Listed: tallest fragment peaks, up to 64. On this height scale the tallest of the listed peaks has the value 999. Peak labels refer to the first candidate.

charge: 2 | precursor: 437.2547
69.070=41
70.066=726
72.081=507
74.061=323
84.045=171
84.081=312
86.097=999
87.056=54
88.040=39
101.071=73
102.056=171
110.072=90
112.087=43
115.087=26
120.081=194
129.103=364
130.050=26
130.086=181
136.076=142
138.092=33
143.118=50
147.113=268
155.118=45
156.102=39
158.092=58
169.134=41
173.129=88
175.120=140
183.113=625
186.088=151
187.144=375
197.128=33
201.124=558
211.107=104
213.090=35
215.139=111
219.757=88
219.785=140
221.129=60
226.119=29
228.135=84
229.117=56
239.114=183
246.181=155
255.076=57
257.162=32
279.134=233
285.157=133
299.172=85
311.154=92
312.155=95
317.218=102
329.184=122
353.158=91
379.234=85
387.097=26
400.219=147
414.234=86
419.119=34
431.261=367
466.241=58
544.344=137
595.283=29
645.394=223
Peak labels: 86.097 -> Imm-L/I, 201.124 -> a2, 72.081 -> Imm-V, 431.261 -> y4, 129.103 -> y1-H2O, 74.061 -> Imm-T, 84.081 -> Imm-K-NH3, 147.113 -> y1, 645.394 -> y6, 130.086 -> y1-NH3, 84.045 -> Imm-E-H2O, 102.056 -> a1, 246.181 -> y2, 400.219 -> TINA internal, 544.344 -> y5, 285.157 -> NAV internal, 329.184 -> TIN internal, 211.107 -> b2-H2O, 317.218 -> y3, 312.155 -> b3-H2O, 414.234 -> y4-NH3, 299.172 -> INA internal, 229.117 -> b2, 87.056 -> Imm-N
Candidate: EVTINAVK, confident
Mods: none | Elemental formula: C38H68N10O13 | Share of listed intensity explained: 56% | Bonds covered: 6 of 7 | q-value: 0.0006 | Protein: Protoporphyrinogen oxidase (HEM14, P40012) | Neutral mass: 872.495 Da

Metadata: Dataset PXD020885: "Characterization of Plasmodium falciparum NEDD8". Species: Saccharomyces cerevisiae. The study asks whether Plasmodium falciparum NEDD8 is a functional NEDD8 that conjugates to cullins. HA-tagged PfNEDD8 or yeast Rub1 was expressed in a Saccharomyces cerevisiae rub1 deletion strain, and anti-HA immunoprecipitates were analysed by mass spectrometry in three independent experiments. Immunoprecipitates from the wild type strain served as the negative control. The sample: strain: BY4741; material: anti-HA immunoprecipitate of cell lysate; genotype: rub1 deletion expressing HA-tagged P. falciparum NEDD8; treatment: anti-HA immunoprecipitation; medium: YPD; extract: in-gel tryptic digest. Cleavage enzyme: trypsin. MS2 spectra: HCD, acquired on Q Exactive HF.